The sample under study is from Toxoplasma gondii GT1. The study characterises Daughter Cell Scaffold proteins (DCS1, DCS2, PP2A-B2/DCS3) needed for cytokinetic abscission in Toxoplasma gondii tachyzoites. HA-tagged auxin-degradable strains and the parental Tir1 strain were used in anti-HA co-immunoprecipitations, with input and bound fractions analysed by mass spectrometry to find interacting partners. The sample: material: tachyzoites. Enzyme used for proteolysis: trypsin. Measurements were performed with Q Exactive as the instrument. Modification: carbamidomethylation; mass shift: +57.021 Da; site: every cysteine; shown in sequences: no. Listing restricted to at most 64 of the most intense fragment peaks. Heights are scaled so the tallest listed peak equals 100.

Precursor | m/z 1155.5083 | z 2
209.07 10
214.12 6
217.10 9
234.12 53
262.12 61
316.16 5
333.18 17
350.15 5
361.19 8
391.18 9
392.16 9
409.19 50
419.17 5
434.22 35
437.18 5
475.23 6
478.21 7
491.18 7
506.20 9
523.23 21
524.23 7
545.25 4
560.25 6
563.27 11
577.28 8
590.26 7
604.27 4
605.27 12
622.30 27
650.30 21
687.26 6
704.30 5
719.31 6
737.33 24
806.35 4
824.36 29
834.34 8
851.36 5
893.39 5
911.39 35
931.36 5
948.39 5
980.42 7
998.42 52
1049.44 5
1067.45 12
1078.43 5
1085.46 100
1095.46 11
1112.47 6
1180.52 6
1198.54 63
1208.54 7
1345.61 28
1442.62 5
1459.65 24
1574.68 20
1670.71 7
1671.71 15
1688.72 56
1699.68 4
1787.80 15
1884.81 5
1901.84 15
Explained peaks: [(1085.46, "y(11)"), (1198.54, "y(12)"), (262.12, "b(2)"), (1688.72, "y(16)"), (234.12, "a(2)"), (998.42, "y(10)"), (409.19, "b(3)"), (911.39, "y(9)"), (434.22, "y(4)"), (824.36, "y(8)"), (1345.61, "y(13)"), (622.30, "b(5)"), (737.33, "y(7)"), (1459.65, "y(14)"), (523.23, "b(4)"), (650.30, "y(6)"), (1574.68, "y(15)"), (333.18, "y(3)"), (1787.80, "y(17)"), (1901.84, "y(18)"), (1067.45, "y(11)-H2O"), (605.27, "b(5)-NH3"), (1095.46, "b(9)-NH3"), (563.27, "y(5)"), (506.20, "b(4)-NH3"), (391.18, "b(3)-H2O"), (392.16, "b(3)-NH3"), (361.19, "internal-FNV"), (834.34, "b(7)-NH3"), (1670.71, "y(16)-H2O"), (980.42, "y(10)-H2O"), (1208.54, "b(10)-NH3"), (214.12, "internal-NV"), (719.31, "b(6)-NH3"), (475.23, "internal-FNVN"), (1112.47, "b(9)"), (1180.52, "y(12)-H2O"), (1884.81, "y(18)-NH3"), (1442.62, "y(14)-NH3"), (893.39, "y(9)-H2O"), (851.36, "b(7)"), (948.39, "b(8)-NH3"), (806.35, "y(8)-H2O"), (545.25, "y(5)-H2O")]
Best candidate: NFFNVNDNFLSSSSSSETGEK
Confidence: near certain, 99%
PTMs: none
Formula: C98H144N26O39
Intensity explained: 88%
Backbone bonds with an ion: 17 of 20
Protein match: Uncharacterized protein (TGGT1_243930, S7VN54)
Protein positions: 804-824
Organism: Toxoplasma gondii
Residues whose order the peaks leave open: N1-F2, G19-K21